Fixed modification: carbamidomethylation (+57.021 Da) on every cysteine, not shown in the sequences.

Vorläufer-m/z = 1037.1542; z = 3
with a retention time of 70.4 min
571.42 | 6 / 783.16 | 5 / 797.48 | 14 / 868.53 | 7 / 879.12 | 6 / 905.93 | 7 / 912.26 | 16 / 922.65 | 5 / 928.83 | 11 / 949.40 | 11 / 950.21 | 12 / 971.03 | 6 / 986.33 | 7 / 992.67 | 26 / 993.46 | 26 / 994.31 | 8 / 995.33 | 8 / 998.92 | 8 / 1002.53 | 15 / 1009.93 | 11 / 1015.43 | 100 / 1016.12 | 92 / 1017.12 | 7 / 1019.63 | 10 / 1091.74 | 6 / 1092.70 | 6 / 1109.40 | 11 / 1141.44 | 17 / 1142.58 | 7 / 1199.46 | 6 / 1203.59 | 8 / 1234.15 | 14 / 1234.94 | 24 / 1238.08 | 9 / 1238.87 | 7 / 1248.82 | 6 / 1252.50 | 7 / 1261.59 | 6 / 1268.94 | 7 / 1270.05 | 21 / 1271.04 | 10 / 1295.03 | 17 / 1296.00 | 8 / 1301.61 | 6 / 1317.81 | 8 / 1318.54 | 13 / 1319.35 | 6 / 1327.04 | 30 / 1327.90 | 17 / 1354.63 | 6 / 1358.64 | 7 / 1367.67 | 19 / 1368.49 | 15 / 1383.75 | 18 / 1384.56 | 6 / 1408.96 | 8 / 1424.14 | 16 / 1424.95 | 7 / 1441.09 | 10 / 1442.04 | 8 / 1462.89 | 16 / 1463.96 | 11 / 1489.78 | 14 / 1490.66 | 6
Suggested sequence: MPDLN(deam)AADVEAAMRMVEGTARSM(ox)GIVIED
Conf.: uncertain, 40%
Next best: MPDLNAADVEAAMRM(ox)VEGTAR(cit)SMGIVIED, outside chance, 5%; MPDLNAADVEAAMRMVEGTAR(cit)SM(ox)GIVIED, outside chance, 5%; MPDLNAADVEAAM(ox)RMVEGTAR(cit)SMGIVIED, outside chance, 5%
Observed mass: 3108.441 Da
Labelled peaks (top candidate):
912.26 b_26+++
1002.53 b_19++
1091.74 y_20++
1141.44 y_21++
1199.46 b_12
1234.15 y_23++
1261.59 b_24++
1270.05 y_24++
1327.04 y_25++
1358.64 b_26-H2O++
1367.67 b_26++
1383.75 y_26++
1424.14 b_27++
1441.09 y_27++
1489.78 y_28++

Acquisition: The sample originates from Bacillus subtilis subsp. subtilis str. 168. The sample: strain: 168 trp+; material: cells (intracellular proteins); extract: Lys-C digest; method: LTQ Orbitrap Elite, CID. Dissociation method: CID. MS2 resolution: low (0.5 m/z tolerance).